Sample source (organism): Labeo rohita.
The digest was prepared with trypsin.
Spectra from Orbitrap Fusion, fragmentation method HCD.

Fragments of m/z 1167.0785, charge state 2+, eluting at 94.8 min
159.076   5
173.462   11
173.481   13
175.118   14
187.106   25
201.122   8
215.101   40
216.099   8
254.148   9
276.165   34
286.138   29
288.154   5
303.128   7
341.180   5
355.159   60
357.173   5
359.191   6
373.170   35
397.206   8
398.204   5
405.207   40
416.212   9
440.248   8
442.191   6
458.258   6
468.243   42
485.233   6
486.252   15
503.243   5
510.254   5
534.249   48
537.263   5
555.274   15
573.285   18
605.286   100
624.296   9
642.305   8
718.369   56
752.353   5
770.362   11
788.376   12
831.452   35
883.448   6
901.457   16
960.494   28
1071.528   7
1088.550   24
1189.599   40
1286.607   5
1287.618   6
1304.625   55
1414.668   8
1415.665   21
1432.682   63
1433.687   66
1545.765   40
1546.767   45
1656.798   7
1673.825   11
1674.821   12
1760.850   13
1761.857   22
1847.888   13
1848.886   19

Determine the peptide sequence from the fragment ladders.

Precursor (2+) at m/z 1167.0785: neutral mass 2332.142 Da.

y ladder from the C-terminus, baseline water + proton = 19.018:
y1 175.118: +156.100 = R
y2 276.165: +101.047 = T
y3 405.207: +129.042 = E
y4 534.249: +129.042 = E
y5 605.286: +71.037 = A
y6 718.369: +113.083 = L/I
y7 831.452: +113.083 = L/I
y8 960.494: +129.042 = E
y9 1088.550: +128.056 = Q
y10 1189.599: +101.049 = T
y11 1304.625: +115.026 = D
y12 1432.682: +128.057 = Q
y13 1545.765: +113.083 = L/I
y14 1673.825: +128.060 = Q
y15 1760.850: +87.025 = S
y16 1847.888: +87.038 = S
Mass difference, last y ion to MH+: 485.26 = a gap, left open

b series, read from the N-terminus, beginning at a proton (1.007):
b2 215.101: +214.094 = a gap (could be D + V, in either order)
b3 286.138: +71.037 = A
b4 373.170: +87.032 = S
b5 486.252: +113.082 = L/I
b6 573.285: +87.033 = S
b8 788.376: +215.091 = a gap (could be N + T, or Q + S, in either order)
b9 901.457: +113.081 = L/I

Sequence with mass gaps: (214.094 Da)ASLSSQLQDTQELLAEETR. L = Leu or Ile.

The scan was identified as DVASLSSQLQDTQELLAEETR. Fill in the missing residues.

The gap of 214.094 is DV, calculated 214.095.
Whole peptide: calculated 2332.139 Da, measured 2332.142.

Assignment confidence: confident
Peak labels: 175.12 (y1), 276.17 (y2), 405.21 (y3), 534.25 (y4), 605.29 (y5), 718.37 (y6), 831.45 (y7), 960.49 (y8), 1088.55 (y9), 1189.60 (y10), 1304.63 (y11), 1432.68 (y12), 1545.77 (y13), 1673.83 (y14), 1760.85 (y15), 1847.89 (y16), 215.10 (b2), 286.14 (b3), 373.17 (b4), 486.25 (b5), 573.29 (b6), 788.38 (b8), 901.46 (b9), 1071.53 (y9-NH3), 1286.61 (y11-H2O), 1414.67 (y12-H2O), 1415.67 (y12-NH3), 1656.80 (y14-NH3), 355.16 (b4-H2O), 468.24 (b5-H2O), 555.27 (b6-H2O), 642.31 (b7-H2O), 770.36 (b8-H2O), 883.45 (b9-H2O), 187.11 (a2), 458.26 (a5), 159.08 (internal AS), 201.12 (internal SL), 216.10 (internal SQ), 288.15 (internal SLS), 303.13 (internal SSQ), 357.17 (internal LQD), 359.19 (internal ASLS), 416.21 (internal LSSQ), 485.23 (internal QLQD), 1287.62 (y11-H2O iso1), 1433.69 (y12 iso1), 1546.77 (y13 iso1), 1674.82 (y14 iso1), 1761.86 (y15 iso1), 1848.89 (y16 iso1)